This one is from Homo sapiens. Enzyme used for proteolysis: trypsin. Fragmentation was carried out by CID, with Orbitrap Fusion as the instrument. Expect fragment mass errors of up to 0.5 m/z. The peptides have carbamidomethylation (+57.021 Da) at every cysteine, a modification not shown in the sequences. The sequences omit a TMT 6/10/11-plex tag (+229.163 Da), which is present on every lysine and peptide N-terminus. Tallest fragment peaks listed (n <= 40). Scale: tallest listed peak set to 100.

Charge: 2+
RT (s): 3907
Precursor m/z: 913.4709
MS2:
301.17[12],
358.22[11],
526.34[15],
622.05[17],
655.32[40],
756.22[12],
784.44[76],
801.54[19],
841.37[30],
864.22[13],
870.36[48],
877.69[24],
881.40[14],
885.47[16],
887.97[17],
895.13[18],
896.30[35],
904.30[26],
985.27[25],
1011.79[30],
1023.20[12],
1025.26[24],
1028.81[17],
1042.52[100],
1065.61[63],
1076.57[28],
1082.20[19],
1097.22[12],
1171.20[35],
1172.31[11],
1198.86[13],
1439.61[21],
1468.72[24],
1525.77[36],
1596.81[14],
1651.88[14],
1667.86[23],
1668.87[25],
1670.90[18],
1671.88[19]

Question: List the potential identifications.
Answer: AGPAEEGPSGPMEVLR, secure

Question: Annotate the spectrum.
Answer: 801.54 -> y7, 985.27 -> y9, 1042.52 -> y10, 1171.20 -> y11, 1468.72 -> y14, 1525.77 -> y15, 301.17 -> b1, 358.22 -> b2, 526.34 -> b4, 655.32 -> b5, 784.44 -> b6, 841.37 -> b7, 1439.61 -> b13, 1651.88 -> b15, 756.22 -> a6, 904.30 -> precursor-H2O^2, 1172.31 -> y11 M+1

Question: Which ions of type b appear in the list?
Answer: b1, b2, b4, b5, b6, b7, b13 and b15.

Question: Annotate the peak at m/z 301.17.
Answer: The ion b1 accounts for m/z 301.17: the first residue (A), charge 1+.

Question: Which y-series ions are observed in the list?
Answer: y7, y9, y10, y11, y14 and y15.

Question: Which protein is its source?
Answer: Protein FAM83H (FAM83H, Q6ZRV2), residues 948 to 963.